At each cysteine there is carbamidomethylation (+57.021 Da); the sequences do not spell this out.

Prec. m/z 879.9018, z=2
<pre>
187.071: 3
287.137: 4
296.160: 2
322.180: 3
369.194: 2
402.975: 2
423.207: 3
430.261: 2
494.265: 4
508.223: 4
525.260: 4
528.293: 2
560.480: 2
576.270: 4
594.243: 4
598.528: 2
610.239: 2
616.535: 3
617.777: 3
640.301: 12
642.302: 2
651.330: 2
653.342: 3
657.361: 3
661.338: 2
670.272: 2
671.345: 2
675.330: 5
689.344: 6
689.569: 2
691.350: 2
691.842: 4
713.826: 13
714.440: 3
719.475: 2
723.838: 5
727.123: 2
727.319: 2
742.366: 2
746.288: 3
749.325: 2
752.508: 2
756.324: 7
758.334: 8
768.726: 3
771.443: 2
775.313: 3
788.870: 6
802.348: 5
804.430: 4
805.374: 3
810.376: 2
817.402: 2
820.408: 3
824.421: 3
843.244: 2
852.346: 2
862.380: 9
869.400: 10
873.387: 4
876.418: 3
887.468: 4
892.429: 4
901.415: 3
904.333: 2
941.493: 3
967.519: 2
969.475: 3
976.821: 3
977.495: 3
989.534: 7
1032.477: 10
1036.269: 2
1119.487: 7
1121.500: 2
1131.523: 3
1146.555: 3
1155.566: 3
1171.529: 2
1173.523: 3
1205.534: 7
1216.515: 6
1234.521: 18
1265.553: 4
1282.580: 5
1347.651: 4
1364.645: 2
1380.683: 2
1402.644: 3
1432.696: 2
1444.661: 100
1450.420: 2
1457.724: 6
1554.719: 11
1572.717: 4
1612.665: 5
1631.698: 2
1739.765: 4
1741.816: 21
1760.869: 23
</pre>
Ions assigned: 187.071 (b2), 287.137 (a3), 430.261 (y4-CH4SO), 494.265 (y4), 508.223 (y8-NH3 2+), 525.260 (b5), 617.777 (y10 2+), 640.301 (b6), 689.344 (internal-PIDSYI), 713.826 (y12-H2O 2+), 727.319 (b7), 756.324 (y6), 869.400 (y7), 1032.477 (y8), 1119.487 (y9), 1216.515 (y10-H2O), 1234.521 (y10), 1265.553 (b11), 1444.661 (y12), 1554.719 (y13-H2O), 1572.717 (y13), 1612.665 (b14)
Best hit: DAQPIDSYIDM[Oxidation]SLM[Oxidation]K
Confidence in the match: confident
Mods: oxidation on M11 and oxidation on M14 | Formula: C74H119N17O28S2 | Calculated monoisotopic mass: 1757.7852 Da | Bonds covered: 9 of 14 | Observed mass: 1757.789 Da

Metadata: For digestion, trypsin was used. Acquisition instrument: timsTOF Pro.